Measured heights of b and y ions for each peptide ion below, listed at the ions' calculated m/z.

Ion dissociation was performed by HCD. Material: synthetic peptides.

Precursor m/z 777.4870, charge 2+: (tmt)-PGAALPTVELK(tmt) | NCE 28
376.276 320 y1
384.244 90 b2
455.282 300 b3
489.360 330 y2
526.319 500 b4
618.402 120 y3
639.403 999 b5
717.471 40 y4
736.456 10 b6
818.518 30 y5
837.503 30 b7
915.571 669 y6
936.572 50 b8
1028.655 120 y7
1065.614 110 b9
1099.692 90 y8
1170.729 20 y9
1178.698 50 b10
1227.751 20 y10

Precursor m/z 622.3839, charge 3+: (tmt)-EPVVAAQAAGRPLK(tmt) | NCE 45
293.710 50 y3(2+)
359.213 999 b1
376.276 509 y1
400.271 20 y5(2+)
456.266 220 b2
471.308 20 y7(2+)
489.360 140 y2
555.334 500 b3
570.856 20 y9(2+)
586.413 689 y3
606.375 40 y10(2+)
640.370 10 b11(2+)
654.402 460 b4
655.909 30 y11(2+)
705.443 20 y12(2+)
725.440 330 b5
753.970 50 y13(2+)
796.477 170 b6
799.535 30 y5
870.572 60 y6
941.609 90 y7
995.572 20 b8
1066.609 20 b9
1069.668 70 y8
1123.631 50 b10
1140.705 120 y9
1211.742 140 y10
1279.732 20 b11
1310.811 90 y11

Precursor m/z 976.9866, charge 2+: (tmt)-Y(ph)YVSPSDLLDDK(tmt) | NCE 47
376.276 569 y1
473.200 999 b1
474.266 10 y6(2+)
491.303 220 y2
606.330 90 y3
636.263 410 b2
719.414 50 y4
735.332 130 b3
822.364 40 b4
832.498 40 y5
1121.475 30 b7
1131.609 10 y8

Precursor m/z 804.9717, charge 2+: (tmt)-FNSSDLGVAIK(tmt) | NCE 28
376.276 999 y1
377.239 360 b1
489.360 350 y2
491.282 180 b2
560.397 500 y3
578.314 110 b3
659.465 90 y4
665.346 80 b4
716.487 300 y5
780.373 779 b5
829.571 569 y6
893.457 140 b6
944.598 50 y7
950.478 120 b7
1031.630 60 y8
1049.547 170 b8
1118.662 60 y9
1120.584 140 b9
1232.705 90 y10
1233.668 150 b10

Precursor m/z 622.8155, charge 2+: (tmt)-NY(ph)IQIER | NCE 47
175.119 999 y1
304.162 170 y2
344.213 549 b1
417.246 110 y3
545.304 80 y4
587.243 669 b2
658.388 40 y5
700.327 230 b3
828.385 170 b4
901.418 20 y6
1070.512 30 b6